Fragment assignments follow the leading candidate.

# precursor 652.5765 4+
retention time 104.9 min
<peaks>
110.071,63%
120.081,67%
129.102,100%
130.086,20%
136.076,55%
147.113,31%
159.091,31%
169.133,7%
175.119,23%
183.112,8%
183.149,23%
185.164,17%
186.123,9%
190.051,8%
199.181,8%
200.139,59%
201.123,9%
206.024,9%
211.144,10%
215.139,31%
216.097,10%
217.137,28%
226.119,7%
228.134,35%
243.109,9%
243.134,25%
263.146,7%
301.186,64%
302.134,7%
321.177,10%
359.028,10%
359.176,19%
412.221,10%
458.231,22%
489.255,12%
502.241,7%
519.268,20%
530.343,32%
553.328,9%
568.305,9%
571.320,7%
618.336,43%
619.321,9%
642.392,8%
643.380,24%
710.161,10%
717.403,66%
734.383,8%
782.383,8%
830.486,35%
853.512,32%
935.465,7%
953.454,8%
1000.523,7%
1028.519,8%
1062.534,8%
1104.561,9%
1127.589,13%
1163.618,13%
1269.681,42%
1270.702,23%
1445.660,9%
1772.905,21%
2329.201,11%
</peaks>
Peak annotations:
110.071 imm. H
120.081 imm. F
129.102 y_1-H2O
130.086 y_1-NH3
136.076 imm. Y
147.113 y_1
216.097 b_2
321.177 y_3
458.231 y_4
571.320 y_5
734.383 y_6
935.465 y_16-NH3 2+
1772.905 y_15
Sequence: TNTEFKNPIFDHTTNLYLHSSK, probability 90%
PTMs: none | Calculated monoisotopic mass: 2606.2765 Da | Backbone bonds with an ion: 7 of 21 | Source protein: Apolipophorins (LOC408961, A0A7M7SQ18) | Protein positions: 2104-2125 | Protein's organism: Apis mellifera | Neutral mass: 2606.277 Da | Residues the ladder does not order: T1-N2, T3-N7, P8-L16

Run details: Material from Apis mellifera was analysed. Digestion protease: trypsin. The instrument used was Q Exactive.